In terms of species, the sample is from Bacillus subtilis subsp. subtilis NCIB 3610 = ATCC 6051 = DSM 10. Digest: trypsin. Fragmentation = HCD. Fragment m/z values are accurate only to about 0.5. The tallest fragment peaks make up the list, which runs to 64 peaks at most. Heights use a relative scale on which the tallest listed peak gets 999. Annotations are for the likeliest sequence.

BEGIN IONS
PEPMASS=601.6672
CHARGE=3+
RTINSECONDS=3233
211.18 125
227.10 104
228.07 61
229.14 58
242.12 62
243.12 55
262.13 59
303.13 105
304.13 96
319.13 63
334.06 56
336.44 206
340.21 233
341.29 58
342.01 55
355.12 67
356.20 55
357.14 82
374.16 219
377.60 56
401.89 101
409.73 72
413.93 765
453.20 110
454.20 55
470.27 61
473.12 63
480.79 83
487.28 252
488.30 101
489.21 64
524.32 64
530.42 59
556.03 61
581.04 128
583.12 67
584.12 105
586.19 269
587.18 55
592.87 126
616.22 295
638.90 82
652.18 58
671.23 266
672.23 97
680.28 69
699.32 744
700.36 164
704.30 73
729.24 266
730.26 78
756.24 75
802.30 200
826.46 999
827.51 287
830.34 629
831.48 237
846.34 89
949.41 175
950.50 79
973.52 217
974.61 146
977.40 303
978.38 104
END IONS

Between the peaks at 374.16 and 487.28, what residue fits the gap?
The residue mass of leucine or isoleucine (L/I) is 113.08, which matches the gap of 113.12.

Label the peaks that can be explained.
303.13 (y3 +GVK), 374.16 (y4 +A), 487.28 (y5 +I), 616.22 (y6 +E), 729.24 (y7 +L), 826.46 (y8 +P), 413.93 (y8++), 973.52 (y9 +F), 357.14 (b3 +TVR), 586.19 (b5 +DN), 699.32 (b6 +I), 830.34 (b7 +M), 977.40 (b8 +F), 470.27 (y5-NH3), 340.21 (b3-NH3), 802.30 (y14++ or a7), 488.30 (y5 iso1), 587.18 (b5 iso1), 700.36 (b6 iso1), 730.26 (y7 iso1), 827.51 (y8 iso1), 831.48 (b7 iso1), 974.61 (y9 iso1), 978.38 (b8 iso1)

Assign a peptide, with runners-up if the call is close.
TVRDNIMFPLEIAGVK
Certainty: 99%

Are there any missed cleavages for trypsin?
1, after R3.

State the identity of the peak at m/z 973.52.
Peak m/z 973.52 -> y9: the last 9 residues (FPLEIAGVK), charge 1+.

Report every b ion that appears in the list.
b3, b5, b6, b7 and b8.

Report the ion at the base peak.
The ion y8 gives the peak at m/z 826.46; it corresponds to the last 8 residues (PLEIAGVK), charge 1+.